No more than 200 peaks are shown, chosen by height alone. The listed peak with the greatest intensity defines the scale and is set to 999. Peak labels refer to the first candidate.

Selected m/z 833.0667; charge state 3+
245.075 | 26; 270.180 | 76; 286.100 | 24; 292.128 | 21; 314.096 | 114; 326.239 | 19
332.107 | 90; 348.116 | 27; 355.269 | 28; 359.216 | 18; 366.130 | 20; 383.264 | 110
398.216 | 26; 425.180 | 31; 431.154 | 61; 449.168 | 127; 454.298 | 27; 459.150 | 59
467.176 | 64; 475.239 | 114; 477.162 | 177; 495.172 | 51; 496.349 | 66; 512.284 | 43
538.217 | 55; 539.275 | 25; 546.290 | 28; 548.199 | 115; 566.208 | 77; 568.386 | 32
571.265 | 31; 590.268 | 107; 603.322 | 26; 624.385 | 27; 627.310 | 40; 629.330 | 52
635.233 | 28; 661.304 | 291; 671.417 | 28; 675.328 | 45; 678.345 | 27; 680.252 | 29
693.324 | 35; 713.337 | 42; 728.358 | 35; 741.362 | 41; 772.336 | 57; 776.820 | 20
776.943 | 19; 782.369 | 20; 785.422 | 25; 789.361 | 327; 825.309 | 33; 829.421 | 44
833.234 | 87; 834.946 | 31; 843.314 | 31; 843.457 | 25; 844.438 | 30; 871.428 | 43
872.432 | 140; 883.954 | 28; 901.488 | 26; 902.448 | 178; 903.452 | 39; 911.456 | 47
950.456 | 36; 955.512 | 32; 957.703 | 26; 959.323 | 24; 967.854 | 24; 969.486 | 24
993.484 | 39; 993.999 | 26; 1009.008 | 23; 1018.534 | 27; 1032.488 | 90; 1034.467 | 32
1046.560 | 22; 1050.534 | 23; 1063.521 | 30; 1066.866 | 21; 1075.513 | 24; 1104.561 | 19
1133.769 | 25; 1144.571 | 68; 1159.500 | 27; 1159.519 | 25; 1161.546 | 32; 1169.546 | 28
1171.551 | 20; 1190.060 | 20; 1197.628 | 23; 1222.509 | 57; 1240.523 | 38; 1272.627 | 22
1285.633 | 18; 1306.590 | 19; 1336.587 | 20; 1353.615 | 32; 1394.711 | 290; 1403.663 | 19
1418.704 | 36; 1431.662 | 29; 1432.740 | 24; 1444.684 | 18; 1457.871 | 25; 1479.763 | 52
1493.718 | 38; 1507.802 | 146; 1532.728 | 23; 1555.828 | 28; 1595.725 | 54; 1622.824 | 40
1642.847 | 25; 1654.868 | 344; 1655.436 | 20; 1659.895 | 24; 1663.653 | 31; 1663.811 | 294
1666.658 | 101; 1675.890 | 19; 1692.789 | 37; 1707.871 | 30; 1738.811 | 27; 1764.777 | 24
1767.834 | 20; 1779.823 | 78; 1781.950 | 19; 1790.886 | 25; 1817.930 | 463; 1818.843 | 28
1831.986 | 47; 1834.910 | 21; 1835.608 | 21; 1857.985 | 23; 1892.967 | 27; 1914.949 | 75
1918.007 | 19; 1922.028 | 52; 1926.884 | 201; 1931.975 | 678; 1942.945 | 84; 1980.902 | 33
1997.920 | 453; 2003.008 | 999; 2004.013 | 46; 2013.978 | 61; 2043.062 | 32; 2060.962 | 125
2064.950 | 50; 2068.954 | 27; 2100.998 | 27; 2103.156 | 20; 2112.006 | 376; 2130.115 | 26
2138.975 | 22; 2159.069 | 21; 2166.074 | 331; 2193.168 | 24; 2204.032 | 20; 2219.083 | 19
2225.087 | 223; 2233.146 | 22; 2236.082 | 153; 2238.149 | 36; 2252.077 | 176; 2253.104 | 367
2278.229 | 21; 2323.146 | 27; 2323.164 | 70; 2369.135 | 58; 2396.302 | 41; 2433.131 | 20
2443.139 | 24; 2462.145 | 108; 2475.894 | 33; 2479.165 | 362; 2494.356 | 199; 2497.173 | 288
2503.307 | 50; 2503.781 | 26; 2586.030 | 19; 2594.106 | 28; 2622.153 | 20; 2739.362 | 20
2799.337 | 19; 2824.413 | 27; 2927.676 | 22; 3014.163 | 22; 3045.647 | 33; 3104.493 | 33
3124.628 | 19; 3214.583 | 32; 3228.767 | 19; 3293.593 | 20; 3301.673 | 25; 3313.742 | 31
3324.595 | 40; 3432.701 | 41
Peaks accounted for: 245.08 b2 | 314.10 b3-H2O | 332.11 b3 | 348.12 int DSY-H2O | 366.13 int DSY | 398.22 int FIH | 425.18 int NYF | 467.18 a4 | 475.24 y3 | 477.16 b4-H2O | 495.17 b4 | 538.22 a5 | 548.20 b5-H2O | 566.21 b5 | 590.27 y4 | 629.33 y10++ | 661.30 y5 | 680.25 b6 | 772.34 y6-NH3 | 789.36 y6 | 825.31 b7-H2O | 843.31 b7 | 902.45 y7 | 903.45 y7 M+1 | 1144.57 y9 | 1222.51 b10-H2O | 1240.52 b10 | 1336.59 b11-NH3 | 1353.62 b11 | 1394.71 y11 | 1507.80 y12 | 1595.73 b13 | 1654.87 y13 | 1817.93 y14 | 1914.95 y15-NH3 | 1931.98 y15 | 2003.01 y16 | 2004.01 y16 M+1 | 2166.07 y17 | 2236.08 y18-NH3 | 2253.10 y18 | 2497.17 precursor
Peptide matches:
  EDSYANYFIHLLEIQADYHR | 99%
Modified residues: none | Molecular formula: C114H161N29O35 | Monoisotopic mass: 2496.1710 Da | Mass error: +2.9 ppm | Intensity explained: 47% | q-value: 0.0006

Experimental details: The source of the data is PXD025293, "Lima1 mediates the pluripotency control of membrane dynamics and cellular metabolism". Species sampled: Mus musculus. The sample: treatment: proximity-dependent biotinylation of Lima1 interactors; extract: anti-biotin antibody enrichment of biotinylated peptides. The protease used was trypsin. Spectra from timsTOF Pro. Note that fragments of known charge are reported as if singly charged.